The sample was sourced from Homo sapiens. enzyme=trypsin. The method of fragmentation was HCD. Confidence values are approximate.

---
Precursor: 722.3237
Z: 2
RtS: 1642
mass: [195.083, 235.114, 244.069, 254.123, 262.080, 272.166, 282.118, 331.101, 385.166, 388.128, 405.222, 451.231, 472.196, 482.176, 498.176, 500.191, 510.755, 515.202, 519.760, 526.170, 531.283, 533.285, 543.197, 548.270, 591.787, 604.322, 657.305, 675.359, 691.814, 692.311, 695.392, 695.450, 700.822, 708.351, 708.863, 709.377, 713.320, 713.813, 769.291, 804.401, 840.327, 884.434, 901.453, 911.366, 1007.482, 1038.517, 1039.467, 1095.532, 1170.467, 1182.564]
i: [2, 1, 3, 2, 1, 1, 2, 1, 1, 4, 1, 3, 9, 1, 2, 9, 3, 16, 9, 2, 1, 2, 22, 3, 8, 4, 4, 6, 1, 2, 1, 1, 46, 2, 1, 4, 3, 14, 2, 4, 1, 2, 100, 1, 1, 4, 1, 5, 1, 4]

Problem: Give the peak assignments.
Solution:
533.285 → y(4)
604.322 → y(5) +A
675.359 → y(6) +A
804.401 → y(7) +E
901.453 → y(8) +P
451.231 → y(8)^2
1038.517 → y(9) +H
519.760 → y(9)^2
1095.532 → y(10) +G
548.270 → y(10)^2
1182.564 → y(11) +S
591.787 → y(11)^2
657.305 → y(12)^2 +M
543.197 → b(5)
769.291 → b(7) +PE
840.327 → b(8) +A
911.366 → b(9) +A
1170.467 → b(11) +QM
884.434 → y(8)-NH3
510.755 → y(9)-H2O^2
388.128 → b(4)-H2O
515.202 → a(5)
713.320 → precursor-H2O^2
713.813 → precursor-NH3^2
282.118 → int(SGH)

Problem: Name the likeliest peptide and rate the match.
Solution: (+43.01)-SMSGHPEAAQMVR [99%]

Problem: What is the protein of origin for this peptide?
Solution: Cytoskeleton-associated protein 5 (CKAP5, Q14008), residues 1469 to 1481.

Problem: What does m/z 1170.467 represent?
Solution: The m/z 1170.467 peak is b(11), meaning the first 11 residues (SMSGHPEAAQM), charge 1+.